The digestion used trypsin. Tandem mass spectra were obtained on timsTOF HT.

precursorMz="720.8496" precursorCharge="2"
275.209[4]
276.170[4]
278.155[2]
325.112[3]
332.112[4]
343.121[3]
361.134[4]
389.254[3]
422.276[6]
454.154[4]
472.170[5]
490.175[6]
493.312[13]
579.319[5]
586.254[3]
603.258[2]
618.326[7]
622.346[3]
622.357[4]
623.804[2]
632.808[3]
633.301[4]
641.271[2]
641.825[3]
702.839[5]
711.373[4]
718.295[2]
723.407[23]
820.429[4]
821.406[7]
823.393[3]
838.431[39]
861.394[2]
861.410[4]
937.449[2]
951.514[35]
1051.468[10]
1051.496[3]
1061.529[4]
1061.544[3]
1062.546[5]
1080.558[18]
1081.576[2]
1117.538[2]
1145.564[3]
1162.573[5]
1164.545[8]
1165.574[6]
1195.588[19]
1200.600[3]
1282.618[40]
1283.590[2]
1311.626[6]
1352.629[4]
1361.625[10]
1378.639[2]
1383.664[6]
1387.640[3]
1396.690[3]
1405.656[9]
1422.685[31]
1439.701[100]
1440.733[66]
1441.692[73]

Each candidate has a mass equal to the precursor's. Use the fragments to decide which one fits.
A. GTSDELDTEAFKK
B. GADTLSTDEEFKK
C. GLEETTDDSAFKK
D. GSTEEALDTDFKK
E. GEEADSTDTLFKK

A, namely GTSDELDTEAFKK. Matching the b and y ions to the spectrum gives 15 for A, 3 for B, 4 for C, 4 for D and 3 for E.

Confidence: near certain
Peaks accounted for:
| m/z | ion |
|---|---|
| 275.209 | y2 +KK |
| 422.276 | y3 +F |
| 493.312 | y4 +A |
| 622.357 | y5 +E |
| 723.407 | y6 +T |
| 838.431 | y7 +D |
| 951.514 | y8 +L |
| 1080.558 | y9 +E |
| 1195.588 | y10 +D |
| 1282.618 | y11 +S |
| 1383.664 | y12 +T |
| 361.134 | b4 |
| 490.175 | b5 +E |
| 603.258 | b6 +L |
| 718.295 | b7 +D |
| 820.429 | y7-H2O |
| 821.406 | y7-NH3 |
| 1062.546 | y9-H2O |
| 632.808 | y11-H2O 2+ |
| 633.301 | y11-NH3 2+ |
| 343.121 | b4-H2O |
| 472.170 | b5-H2O |
| 332.112 | internal-SDE |
Likely also present: KFINDQDTVTMK [z=2] - b2 276.170, y2 278.155, b3 389.254, y5 579.319, b5 618.326, b7 861.410, y9 1051.468, b9 1061.529, b10 1162.573, y11 1311.626